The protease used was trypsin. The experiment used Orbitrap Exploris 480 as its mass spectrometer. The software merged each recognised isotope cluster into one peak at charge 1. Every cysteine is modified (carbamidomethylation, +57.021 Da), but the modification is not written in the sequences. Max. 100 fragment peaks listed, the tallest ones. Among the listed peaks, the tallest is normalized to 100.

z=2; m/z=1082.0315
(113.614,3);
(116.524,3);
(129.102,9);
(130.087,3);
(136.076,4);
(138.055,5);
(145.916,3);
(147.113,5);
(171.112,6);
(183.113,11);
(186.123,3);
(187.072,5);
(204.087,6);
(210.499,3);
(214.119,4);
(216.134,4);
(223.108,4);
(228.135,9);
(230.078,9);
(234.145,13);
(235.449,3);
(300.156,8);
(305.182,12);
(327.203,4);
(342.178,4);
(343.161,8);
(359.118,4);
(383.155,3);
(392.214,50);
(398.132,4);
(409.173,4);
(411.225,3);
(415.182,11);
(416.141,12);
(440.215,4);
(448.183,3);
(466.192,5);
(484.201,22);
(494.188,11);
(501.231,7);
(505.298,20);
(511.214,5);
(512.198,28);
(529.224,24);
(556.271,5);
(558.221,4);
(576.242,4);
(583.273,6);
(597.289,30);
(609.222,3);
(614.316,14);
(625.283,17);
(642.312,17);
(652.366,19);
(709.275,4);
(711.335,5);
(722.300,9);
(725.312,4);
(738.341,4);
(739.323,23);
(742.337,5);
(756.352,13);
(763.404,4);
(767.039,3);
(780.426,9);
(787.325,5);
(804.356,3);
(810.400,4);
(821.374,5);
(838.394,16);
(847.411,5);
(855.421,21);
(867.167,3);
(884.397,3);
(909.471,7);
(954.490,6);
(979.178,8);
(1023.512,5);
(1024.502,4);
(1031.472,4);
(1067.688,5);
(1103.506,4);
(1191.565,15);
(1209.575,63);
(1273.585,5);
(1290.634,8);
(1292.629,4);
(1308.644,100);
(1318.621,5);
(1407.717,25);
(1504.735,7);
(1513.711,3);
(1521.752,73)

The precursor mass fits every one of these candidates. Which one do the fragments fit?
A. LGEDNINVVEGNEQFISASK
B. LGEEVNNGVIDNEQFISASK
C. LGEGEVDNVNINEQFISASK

(A)
In terms of matched b and y ions, the counts are 21 for A, 15 for B and 11 for C.

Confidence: 0.99
Assignments: 1308.644: y12; 1521.752: y14; 1209.575: y11; 392.214: y4; 512.198: b5-NH3; 1407.717: y13; 529.224: b5; 739.323: b7-NH3; 855.421: b8; 505.298: y5; 652.366: y6; 625.283: b6-NH3; 642.312: b6; 838.394: b8-NH3; 1191.565: y11-H2O; 614.316: a6; 234.145: y2; 756.352: b7; 416.141: int(GEDN); 305.182: y3; 415.182: b4; 129.102: y1-H2O; 230.078: int(DN); 228.135: int(NI); 780.426: y7; 343.161: int(DNI); 1290.634: y12-H2O; 300.156: b3; 1504.735: y14-NH3; 501.231: a5; 909.471: y8; 171.112: b2; 954.490: b9; 187.072: int(GE); 1023.512: y9; 147.113: y1; 511.214: b5-H2O; 342.178: int(NIN); 763.404: y7-NH3; 216.134: y2-H2O; 738.341: b7-H2O; 214.119: int(NV); 359.118: int(EDN); 327.203: int(INV); 186.123: int(NV-CO); 130.087: y1-NH3